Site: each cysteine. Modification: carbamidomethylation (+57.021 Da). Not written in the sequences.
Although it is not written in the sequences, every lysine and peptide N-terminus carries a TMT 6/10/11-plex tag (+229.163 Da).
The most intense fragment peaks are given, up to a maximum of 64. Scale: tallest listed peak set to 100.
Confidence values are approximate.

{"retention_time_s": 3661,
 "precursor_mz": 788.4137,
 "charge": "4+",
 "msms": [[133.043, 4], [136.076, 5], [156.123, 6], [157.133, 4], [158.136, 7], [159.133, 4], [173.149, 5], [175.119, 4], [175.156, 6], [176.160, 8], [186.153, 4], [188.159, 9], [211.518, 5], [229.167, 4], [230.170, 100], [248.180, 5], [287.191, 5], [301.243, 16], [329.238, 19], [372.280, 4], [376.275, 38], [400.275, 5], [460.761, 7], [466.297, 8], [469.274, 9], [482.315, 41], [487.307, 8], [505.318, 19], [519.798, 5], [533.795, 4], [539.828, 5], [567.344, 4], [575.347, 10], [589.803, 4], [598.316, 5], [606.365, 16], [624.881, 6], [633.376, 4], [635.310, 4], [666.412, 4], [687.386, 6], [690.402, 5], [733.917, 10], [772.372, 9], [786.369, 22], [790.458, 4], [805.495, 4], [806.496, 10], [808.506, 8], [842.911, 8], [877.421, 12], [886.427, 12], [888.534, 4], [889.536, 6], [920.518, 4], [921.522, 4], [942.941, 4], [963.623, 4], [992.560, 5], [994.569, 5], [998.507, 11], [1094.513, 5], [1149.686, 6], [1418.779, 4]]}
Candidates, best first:
1. VHTVRDEECSELSMVADKTEK 0.99
Chemical formula: C124[13C]12H227N32[15N]3O45S2
Bonds covered: 17 of 20
Annotated peaks: 133.043: immonium C(cam); 230.170: intact tag; 301.243: a1; 329.238: b1; 376.275: y1; 460.761: b6-NH3 2+; 466.297: b2; 469.274: b6 2+; 482.315: y4 2+; 487.307: y2-H2O; 505.318: y2; 533.795: b7 2+; 539.828: y5 2+; 567.344: b3; 575.347: y6 2+; 589.803: b8-NH3 2+; 598.316: b8 2+; 606.365: y3; 624.881: y7 2+; 666.412: b4; 690.402: y8 2+; 733.917: y9 2+; 786.369: b11 2+; 790.458: y10 2+; 805.495: b5-NH3; 842.911: b12 2+; 877.421: b13-H2O 2+; 886.427: b13 2+; 920.518: b6-NH3; 921.522: b6-NH3 isotope; 942.941: b14-H2O 2+; 963.623: y4; 1094.513: b17 2+; 1149.686: y6

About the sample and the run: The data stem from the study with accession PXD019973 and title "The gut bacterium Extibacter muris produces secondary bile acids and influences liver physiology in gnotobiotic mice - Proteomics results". The biological source of the sample is Mus musculus. The sample: material: liver. Digestion was done with trypsin. The spectra were recorded on Q Exactive HF.